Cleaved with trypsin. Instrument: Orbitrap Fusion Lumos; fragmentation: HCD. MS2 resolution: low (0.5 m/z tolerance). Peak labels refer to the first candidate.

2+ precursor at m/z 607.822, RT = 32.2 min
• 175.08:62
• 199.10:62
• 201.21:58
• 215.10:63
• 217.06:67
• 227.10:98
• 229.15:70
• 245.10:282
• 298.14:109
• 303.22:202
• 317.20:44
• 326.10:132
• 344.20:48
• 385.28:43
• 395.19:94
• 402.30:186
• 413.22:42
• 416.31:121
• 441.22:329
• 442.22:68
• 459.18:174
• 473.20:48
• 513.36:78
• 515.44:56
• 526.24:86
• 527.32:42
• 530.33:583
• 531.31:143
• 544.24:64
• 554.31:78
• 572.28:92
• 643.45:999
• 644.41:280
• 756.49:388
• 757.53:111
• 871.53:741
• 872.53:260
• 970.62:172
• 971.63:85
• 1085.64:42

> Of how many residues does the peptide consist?
11 amino acid residues.

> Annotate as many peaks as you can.
175.08 -> y1, 217.06 -> a2, 227.10 -> b2-H2O, 229.15 -> y2-NH3, 245.10 -> b2, 303.22 -> y3, 326.10 -> b3-H2O, 344.20 -> b3, 385.28 -> y4-NH3, 402.30 -> y4, 441.22 -> b4-H2O, 459.18 -> b4, 513.36 -> y5-NH3, 530.33 -> y5, 531.31 -> y5 M+1, 544.24 -> a5, 554.31 -> b5-H2O, 572.28 -> b5, 643.45 -> y6, 644.41 -> y6 M+1, 756.49 -> y7, 757.53 -> y7 M+1, 871.53 -> y8, 872.53 -> y8 M+1, 970.62 -> y9, 971.63 -> y9 M+1, 1085.64 -> y10

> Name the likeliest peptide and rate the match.
EDVDIIQVGAR
P(correct): 99%

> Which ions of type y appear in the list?
y1, y3, y4, y5, y6, y7, y8, y9 and y10.